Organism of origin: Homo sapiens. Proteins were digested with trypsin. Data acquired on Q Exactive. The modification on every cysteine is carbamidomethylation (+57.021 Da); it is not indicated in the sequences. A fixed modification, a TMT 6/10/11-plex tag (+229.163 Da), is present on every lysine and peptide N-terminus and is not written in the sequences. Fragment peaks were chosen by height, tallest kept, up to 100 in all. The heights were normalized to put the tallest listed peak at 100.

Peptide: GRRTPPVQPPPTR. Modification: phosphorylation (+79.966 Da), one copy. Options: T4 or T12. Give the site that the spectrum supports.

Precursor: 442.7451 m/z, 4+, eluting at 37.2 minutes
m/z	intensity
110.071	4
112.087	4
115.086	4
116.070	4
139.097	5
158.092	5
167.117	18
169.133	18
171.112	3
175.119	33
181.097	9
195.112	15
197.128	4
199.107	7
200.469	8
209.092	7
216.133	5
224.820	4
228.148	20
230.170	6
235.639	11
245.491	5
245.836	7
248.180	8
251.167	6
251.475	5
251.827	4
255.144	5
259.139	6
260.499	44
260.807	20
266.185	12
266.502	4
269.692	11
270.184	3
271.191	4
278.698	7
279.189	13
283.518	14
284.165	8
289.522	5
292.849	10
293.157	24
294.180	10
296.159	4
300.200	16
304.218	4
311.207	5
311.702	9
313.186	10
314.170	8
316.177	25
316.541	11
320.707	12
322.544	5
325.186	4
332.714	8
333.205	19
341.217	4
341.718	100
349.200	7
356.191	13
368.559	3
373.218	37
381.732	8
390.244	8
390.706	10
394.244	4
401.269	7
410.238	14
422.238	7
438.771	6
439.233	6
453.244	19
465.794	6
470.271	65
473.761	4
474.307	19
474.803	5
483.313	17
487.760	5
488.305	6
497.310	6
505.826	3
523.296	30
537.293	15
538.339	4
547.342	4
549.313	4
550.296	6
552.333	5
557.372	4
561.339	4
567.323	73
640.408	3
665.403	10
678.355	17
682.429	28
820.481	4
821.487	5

y3 at 373.218, y4 at 470.271 and y5 at 567.323 can be matched with the modification on T4, but not with it on T12. Modification site T4, peptide GRRT(+79.97)PPVQPPPTR.

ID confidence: 99%
Matched peaks: 112.087 -> imm(R-NH3) | 158.092 -> y1-NH3 | 167.117 -> internal PP-CO | 169.133 -> internal PV-CO | 171.112 -> internal PT-CO | 175.119 -> y1 | 181.097 -> internal PT-H2O | 195.112 -> internal PP | 197.128 -> internal PV | 199.107 -> internal PT | 200.469 -> b3 3+ | 230.170 -> cleaved tag | 235.639 -> y4 2+ | 259.139 -> y2-NH3 | 260.807 -> b4 3+ | 284.165 -> y5 2+ | 293.157 -> b5 3+ | 294.180 -> internal PPV | 296.159 -> internal PPT | 300.200 -> b3 2+ | 325.186 -> internal PVQ | 341.718 -> b4-H3PO4 2+ | 356.191 -> y3-NH3 | 373.218 -> y3 | 390.244 -> b5-H3PO4 2+ | 390.706 -> b4 2+ | 422.238 -> internal PPVQ | 438.771 -> b6-H3PO4 2+ | 439.233 -> b5 2+ | 453.244 -> y4-NH3 | 470.271 -> y4 | 487.760 -> b6 2+ | 488.305 -> b7-H3PO4 2+ | 537.293 -> b7 2+ | 549.313 -> y5-H2O | 550.296 -> y5-NH3 | 552.333 -> b8-H3PO4 2+ | 567.323 -> y5 | 678.355 -> y6-NH3 | 682.429 -> b4-H3PO4